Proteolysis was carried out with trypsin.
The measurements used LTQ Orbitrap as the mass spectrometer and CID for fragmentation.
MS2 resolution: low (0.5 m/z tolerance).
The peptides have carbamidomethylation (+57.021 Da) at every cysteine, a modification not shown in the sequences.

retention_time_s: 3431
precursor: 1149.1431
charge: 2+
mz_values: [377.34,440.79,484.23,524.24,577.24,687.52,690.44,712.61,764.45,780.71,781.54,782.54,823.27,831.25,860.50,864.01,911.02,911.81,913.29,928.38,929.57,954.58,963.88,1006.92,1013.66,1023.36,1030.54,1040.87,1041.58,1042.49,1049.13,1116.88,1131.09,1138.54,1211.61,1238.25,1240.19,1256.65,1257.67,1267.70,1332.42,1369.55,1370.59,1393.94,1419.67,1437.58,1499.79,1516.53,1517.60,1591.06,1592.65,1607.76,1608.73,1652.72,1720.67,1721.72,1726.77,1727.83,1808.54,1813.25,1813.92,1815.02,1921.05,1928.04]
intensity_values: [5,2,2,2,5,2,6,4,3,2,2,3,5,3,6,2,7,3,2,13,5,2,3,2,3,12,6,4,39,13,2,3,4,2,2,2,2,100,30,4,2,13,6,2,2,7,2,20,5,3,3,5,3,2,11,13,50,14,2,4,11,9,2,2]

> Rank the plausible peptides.
1) IQELSPIFIPEGIGLLSIDDK (very strong, 99%)

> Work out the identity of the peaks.
484.23 = b4, 577.24 = y5, 690.44 = y6, 764.45 = b7-NH3, 860.50 = y8, 864.01 = y16^2, 928.38 = b8, 929.57 = b8 isotope, 963.88 = y18^2, 1023.36 = b9-H2O, 1030.54 = y10, 1041.58 = b9, 1042.49 = b9 isotope, 1138.54 = b10, 1256.65 = y12, 1257.67 = y12 isotope, 1267.70 = b11, 1369.55 = y13, 1370.59 = y13 isotope, 1419.67 = b13-H2O, 1437.58 = b13, 1516.53 = y14, 1517.60 = y14 isotope, 1607.76 = b15, 1608.73 = b15 isotope, 1720.67 = b16, 1721.72 = b16 isotope, 1726.77 = y16, 1727.83 = y16 isotope, 1813.92 = y17, 1815.02 = y17 isotope, 1921.05 = b18

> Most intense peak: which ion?
The ion observed at m/z 1256.65 is y12. It represents the last 12 residues (PEGIGLLSIDDK), charge 1+.

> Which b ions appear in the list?
b4, b8, b9, b10, b11, b13, b15, b16 and b18.

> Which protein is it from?
V-type ATP synthase alpha chain (atpA_1, A0A1F2PL81, Acetobacterium wieringae), residues 101 to 121 (not unique: other genes encoding it, 1).